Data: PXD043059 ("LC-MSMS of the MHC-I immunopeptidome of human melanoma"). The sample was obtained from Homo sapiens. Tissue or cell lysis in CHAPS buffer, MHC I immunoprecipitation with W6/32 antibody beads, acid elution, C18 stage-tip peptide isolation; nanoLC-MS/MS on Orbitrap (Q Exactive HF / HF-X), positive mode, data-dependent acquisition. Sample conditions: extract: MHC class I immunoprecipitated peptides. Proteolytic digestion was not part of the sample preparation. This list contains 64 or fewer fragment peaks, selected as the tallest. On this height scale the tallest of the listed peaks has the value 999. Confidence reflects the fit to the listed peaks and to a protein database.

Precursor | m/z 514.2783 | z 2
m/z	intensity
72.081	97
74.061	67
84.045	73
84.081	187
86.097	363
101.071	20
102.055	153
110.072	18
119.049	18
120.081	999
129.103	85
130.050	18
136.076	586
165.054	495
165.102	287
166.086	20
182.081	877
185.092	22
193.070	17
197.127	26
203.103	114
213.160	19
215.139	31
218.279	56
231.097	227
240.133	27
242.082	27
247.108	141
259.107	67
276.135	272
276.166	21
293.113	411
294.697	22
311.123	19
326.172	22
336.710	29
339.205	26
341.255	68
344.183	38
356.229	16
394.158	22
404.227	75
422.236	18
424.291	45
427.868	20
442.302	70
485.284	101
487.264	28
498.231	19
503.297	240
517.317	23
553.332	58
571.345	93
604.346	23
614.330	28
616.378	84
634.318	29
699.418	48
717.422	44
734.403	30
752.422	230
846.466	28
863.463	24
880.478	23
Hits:
1) FQKVITEY, probability 0.99
Mods: none | Monoisotopic mass: 1026.5386 Da | Matched intensity: 77% | Cleavages seen: 7 of 7 | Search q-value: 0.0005 | Protein: Staphylococcal nuclease domain-containing protein 1 (SND1, Q7KZF4) | Protein positions: 871-878
Peak identities:
72.081	97	V immonium
74.061	67	T immonium
84.045	73	E-18 immonium
84.081	187	K-17 immonium
86.097	363	L/I immonium
101.071	20	Q immonium
102.055	153	E immonium
110.072	18	n/a
119.049	18	n/a
120.081	999	F immonium
129.103	85	n/a
130.050	18	n/a
136.076	586	Y immonium
165.054	495	n/a
165.102	287	n/a
166.086	20	n/a
182.081	877	y1
185.092	22	n/a
193.070	17	n/a
197.127	26	int IT-18
203.103	114	int TE-28
213.160	19	int VI
215.139	31	int IT
218.279	56	n/a
231.097	227	int TE
240.133	27	n/a
242.082	27	n/a
247.108	141	n/a
259.107	67	b2-17
276.135	272	b2
276.166	21	n/a
293.113	411	y2-18
294.697	22	n/a
311.123	19	y2
326.172	22	int ITE-18
336.710	29	n/a
339.205	26	n/a
341.255	68	int KVI
344.183	38	int ITE
356.229	16	int QKV
394.158	22	y3-18
404.227	75	b3
422.236	18	n/a
424.291	45	n/a
427.868	20	n/a
442.302	70	int KVIT
485.284	101	b4-18
487.264	28	n/a
498.231	19	n/a
503.297	240	b4
517.317	23	n/a
553.332	58	n/a
571.345	93	n/a
604.346	23	n/a
614.330	28	n/a
616.378	84	b5
634.318	29	n/a
699.418	48	b6-18
717.422	44	b6
734.403	30	y6-18
752.422	230	y6
846.466	28	b7
863.463	24	y7-17
880.478	23	y7